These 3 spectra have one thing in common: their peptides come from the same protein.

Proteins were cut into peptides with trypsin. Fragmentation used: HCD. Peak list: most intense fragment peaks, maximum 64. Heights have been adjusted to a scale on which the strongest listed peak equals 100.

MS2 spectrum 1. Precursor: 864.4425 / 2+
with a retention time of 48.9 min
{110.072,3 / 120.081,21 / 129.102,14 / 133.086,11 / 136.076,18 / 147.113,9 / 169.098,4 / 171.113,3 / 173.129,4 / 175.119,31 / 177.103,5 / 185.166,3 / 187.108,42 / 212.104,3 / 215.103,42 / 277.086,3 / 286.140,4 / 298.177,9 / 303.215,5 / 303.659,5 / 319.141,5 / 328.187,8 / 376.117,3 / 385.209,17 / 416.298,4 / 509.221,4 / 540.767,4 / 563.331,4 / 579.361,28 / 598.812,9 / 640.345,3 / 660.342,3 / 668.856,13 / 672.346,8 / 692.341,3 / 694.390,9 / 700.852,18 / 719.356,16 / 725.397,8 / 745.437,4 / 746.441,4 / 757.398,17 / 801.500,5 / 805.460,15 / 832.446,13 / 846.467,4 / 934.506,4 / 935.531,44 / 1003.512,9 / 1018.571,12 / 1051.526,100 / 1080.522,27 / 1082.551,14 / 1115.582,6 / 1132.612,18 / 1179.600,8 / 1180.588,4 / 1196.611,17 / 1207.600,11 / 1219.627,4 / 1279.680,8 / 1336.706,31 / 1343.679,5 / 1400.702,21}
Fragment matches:
175.12 → y1
303.22 → y2
416.30 → y3
579.36 → y4
694.39 → y5
935.53 → y8
1196.61 → y10
598.81 → y10++
1343.68 → y11
672.35 → y11++
1400.70 → y12
700.85 → y12++
757.40 → y13++
215.10 → b2
328.19 → b3
385.21 → b4
1018.57 → y9-CH4SO
1132.61 → y10-CH4SO
1279.68 → y11-CH4SO
640.35 → y11-CH4SO++
1336.71 → y12-CH4SO
668.86 → y12-CH4SO++
692.34 → y12-NH3++
725.40 → y13-CH4SO++
187.11 → a2
832.45 → parent-CH4SO++
171.11 → internal-IG
286.14 → internal-GLD
319.14 → internal-GFN
120.08 → immonium F
136.08 → immonium Y
Interpretation: DVIGFNM(ox)AGLDYLKR
Certainty: firm
Close rivals: none in contention

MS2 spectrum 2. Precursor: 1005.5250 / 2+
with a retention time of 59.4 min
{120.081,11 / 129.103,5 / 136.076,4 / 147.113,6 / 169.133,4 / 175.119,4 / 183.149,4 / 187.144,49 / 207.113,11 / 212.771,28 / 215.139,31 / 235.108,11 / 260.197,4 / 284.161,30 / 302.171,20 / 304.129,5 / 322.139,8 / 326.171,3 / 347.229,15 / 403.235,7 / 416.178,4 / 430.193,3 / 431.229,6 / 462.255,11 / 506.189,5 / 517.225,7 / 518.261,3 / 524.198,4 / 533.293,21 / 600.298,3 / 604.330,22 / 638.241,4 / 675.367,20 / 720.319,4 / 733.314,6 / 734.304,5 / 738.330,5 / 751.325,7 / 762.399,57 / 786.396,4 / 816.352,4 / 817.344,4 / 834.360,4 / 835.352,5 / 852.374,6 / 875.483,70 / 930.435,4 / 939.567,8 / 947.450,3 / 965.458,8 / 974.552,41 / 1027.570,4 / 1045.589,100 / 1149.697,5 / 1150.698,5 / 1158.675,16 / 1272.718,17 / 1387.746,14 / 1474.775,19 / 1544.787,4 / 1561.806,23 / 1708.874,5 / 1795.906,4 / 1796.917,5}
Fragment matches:
147.11 → y1
260.20 → y2
347.23 → y3
462.26 → y4
533.29 → y5
604.33 → y6
675.37 → y7
762.40 → y8
875.48 → y9
974.55 → y10
1045.59 → y11
1158.68 → y12
1272.72 → y13
1387.75 → y14
1474.78 → y15
1561.81 → y16
1708.87 → y17
1795.91 → y18
215.14 → b2
302.17 → b3
738.33 → b7
852.37 → b8
965.46 → b9
129.10 → y1-H2O
1027.57 → y11-H2O
1544.79 → y16-NH3
284.16 → b3-H2O
431.23 → b4-H2O
518.26 → b5-H2O
720.32 → b7-H2O
834.36 → b8-H2O
835.35 → b8-NH3
947.45 → b9-H2O
187.14 → a2
207.11 → internal-SF-CO
235.11 → internal-SF
304.13 → internal-SFS-H2O
322.14 → internal-SFS
430.19 → internal-SDNI
120.08 → immonium F
1796.92 → y18 isotope
Interpretation: TLSFSSDNIAVLSAAADSIK
Certainty: firm
Close rivals: none in contention

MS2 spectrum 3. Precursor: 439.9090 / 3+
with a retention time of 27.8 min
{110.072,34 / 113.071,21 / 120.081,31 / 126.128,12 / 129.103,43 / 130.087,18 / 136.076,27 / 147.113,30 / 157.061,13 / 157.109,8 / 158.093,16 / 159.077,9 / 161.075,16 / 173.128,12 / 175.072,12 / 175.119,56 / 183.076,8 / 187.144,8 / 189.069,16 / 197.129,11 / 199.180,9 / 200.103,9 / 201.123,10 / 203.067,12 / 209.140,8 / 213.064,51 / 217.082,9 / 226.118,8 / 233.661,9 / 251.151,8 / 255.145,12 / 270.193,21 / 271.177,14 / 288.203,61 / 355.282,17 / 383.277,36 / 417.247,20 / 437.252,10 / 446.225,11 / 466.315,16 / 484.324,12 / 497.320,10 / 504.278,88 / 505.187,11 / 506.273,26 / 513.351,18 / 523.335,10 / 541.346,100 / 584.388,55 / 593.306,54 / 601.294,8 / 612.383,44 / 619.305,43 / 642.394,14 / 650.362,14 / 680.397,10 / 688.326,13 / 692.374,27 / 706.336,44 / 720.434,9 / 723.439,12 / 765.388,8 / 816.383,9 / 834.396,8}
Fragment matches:
175.12 → y1
288.20 → y2
417.25 → y3
504.28 → y4
619.31 → y5
706.34 → y6
834.40 → y8
270.19 → b2
383.28 → b3
484.32 → b4
541.35 → b5
271.18 → b5++
612.38 → b6
157.11 → y1-H2O
158.09 → y1-NH3
601.29 → y5-H2O
688.33 → y6-H2O
816.38 → y8-H2O
466.32 → b4-H2O
233.66 → b4-H2O++
523.34 → b5-H2O
355.28 → a3
513.35 → a5
584.39 → a6
159.08 → internal-TG
175.07 → internal-SD-CO
203.07 → internal-SD
217.08 → internal-SE
Interpretation: RLITGASDSELR
Certainty: firm
Close rivals: none in contention

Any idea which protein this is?
WD repeat-containing protein 3 (WDR3, Q9UNX4, Homo sapiens).

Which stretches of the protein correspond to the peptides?
RLITGASDSELR (205-216), TLSFSSDNIAVLSAAADSIK (420-439), DVIGFNMAGLDYLKR (893-907).

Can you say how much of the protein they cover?
5%, that is 47 of 943 residues.